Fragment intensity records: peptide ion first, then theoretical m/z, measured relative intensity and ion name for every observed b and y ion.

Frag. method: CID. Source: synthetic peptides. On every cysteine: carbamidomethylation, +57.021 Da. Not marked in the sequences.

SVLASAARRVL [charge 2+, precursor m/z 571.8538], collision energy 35
187.108 19 b2
231.170 10 y2
300.192 21 b3
307.708 2 y5++
343.227 13 y6++
371.229 11 b4
378.722 2 b8++
386.743 6 y7++
387.271 20 y3
422.262 15 y8++
456.772 100 b9++
458.261 44 b5
478.804 29 y9++
506.307 90 b10++
528.338 15 y10++
529.298 10 b6
543.373 58 y4
600.335 5 b7
614.410 9 y5
685.447 6 y6
756.436 39 b8
772.479 9 y7
843.516 8 y8
912.537 18 b9
956.600 5 y9
1011.606 5 b10

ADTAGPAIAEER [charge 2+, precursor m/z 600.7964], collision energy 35
288.119 10 b3
304.162 8 y2
359.156 10 b4
393.211 5 y7++
416.178 24 b5
421.722 7 y8++
433.204 13 y3
457.241 4 y9++
504.241 59 y4
507.764 51 y10++
565.278 3 y11++
584.267 6 b7
617.325 11 y5
688.362 2 y6
697.352 27 b8
768.389 9 b9
785.415 79 y7
842.437 100 y8
897.431 5 b10
913.474 18 y9
1014.521 3 y10
1026.474 2 b11

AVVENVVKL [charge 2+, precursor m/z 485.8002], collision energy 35
171.113 22 b2
260.197 76 y2
270.181 12 b3
359.265 15 y3
399.224 7 b4
400.747 34 y7++
420.253 90 b8++
450.282 5 y8++
458.334 7 y4
513.267 5 b5
572.377 10 y5
612.335 22 b6
701.419 24 y6
711.404 100 b7
800.488 80 y7
839.499 61 b8

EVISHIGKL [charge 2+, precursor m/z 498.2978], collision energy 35
229.118 50 b2
260.197 9 y2
284.184 5 y5++
317.218 50 y3
327.700 23 y6++
340.192 5 b6++
342.202 13 b3
368.703 6 b7++
384.242 44 y7++
429.234 3 b4
430.302 35 y4
432.751 72 b8++
433.777 49 y8++
566.293 11 b5
567.361 28 y5
654.393 83 y6
679.377 27 b6
736.399 11 b7
767.477 100 y7
864.494 27 b8
866.546 3 y8

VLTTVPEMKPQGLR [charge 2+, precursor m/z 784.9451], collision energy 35
415.255 2 b4
514.324 3 b5
528.287 11 y9++
570.336 9 y5
577.821 3 y10++
628.345 4 y11++
678.869 10 y12++
698.431 3 y6
735.411 3 y13++
740.419 1 b7
829.471 4 y7
958.514 2 y8
1055.567 100 y9
1154.635 3 y10
1255.683 1 y11
1356.730 1 y12